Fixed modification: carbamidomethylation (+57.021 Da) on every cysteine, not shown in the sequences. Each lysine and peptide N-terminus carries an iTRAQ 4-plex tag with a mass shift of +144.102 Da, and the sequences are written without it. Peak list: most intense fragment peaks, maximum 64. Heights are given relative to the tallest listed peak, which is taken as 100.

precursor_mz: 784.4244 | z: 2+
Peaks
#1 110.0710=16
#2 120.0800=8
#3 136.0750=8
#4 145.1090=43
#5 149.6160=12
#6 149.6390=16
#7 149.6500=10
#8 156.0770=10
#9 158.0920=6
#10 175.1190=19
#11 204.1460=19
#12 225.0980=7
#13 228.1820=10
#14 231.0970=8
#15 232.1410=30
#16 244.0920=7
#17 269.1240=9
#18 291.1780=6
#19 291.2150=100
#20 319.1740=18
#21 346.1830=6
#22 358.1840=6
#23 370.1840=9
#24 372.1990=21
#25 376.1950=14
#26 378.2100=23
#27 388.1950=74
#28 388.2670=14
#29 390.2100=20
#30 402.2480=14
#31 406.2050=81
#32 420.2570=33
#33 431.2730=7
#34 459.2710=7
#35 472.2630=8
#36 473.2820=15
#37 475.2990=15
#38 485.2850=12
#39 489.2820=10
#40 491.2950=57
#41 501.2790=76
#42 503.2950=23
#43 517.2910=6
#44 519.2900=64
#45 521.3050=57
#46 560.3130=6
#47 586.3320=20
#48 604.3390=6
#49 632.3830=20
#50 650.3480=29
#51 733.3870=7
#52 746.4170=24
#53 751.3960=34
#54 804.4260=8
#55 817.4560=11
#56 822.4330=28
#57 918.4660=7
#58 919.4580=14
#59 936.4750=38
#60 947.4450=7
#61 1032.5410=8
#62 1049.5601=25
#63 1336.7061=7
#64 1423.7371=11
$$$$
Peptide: SSSLINATETEK - 99%
Modified residues: only the fixed ones; Formula: C60[13C]6H114N16[15N]2O25; Calculated mass: 1566.8345 Da; Error: -0.1 ppm; Intensity explained: 72%; Backbone bonds with an ion: 11 of 11; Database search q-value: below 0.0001; From protein: SPEM family member 3 (Spem3, A0A1B0GT45); Protein positions: 981-992; Organism: Mus musculus; Residues whose order the peaks leave open: none
Marked peaks:
  291.2150 y1+
  406.2050 b3+
  501.2790 b4-H2O+
  388.1950 b3-H2O+
  519.2900 b4+
  491.2950 a4+
  521.3050 y3+
  145.1090 tag ion
  936.4750 y7+
  751.3960 y5+
  420.2570 y2+
  232.1410 b1+
  650.3480 y4+
  822.4330 y6+
  1049.5601 y8+
  746.4170 b6+
  503.2950 y3-H2O+
  378.2100 a3+
  204.1460 a1+
  319.1740 b2+
  402.2480 y2-H2O+
  919.4580 y7-NH3+
  817.4560 b7+
  804.4260 y6-H2O+
  1032.5410 y8-NH3+
  231.0970 int. TE
  733.3870 y5-H2O+
  1336.7061 y11+
  918.4660 y7-H2O+
  291.1780 a2+

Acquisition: The sample is from Mus musculus. Conditions of this sample: material: sperm; itraq mix: Cmtm4 knockout and wild type. The enzyme used for digestion was trypsin. Run on Q Exactive.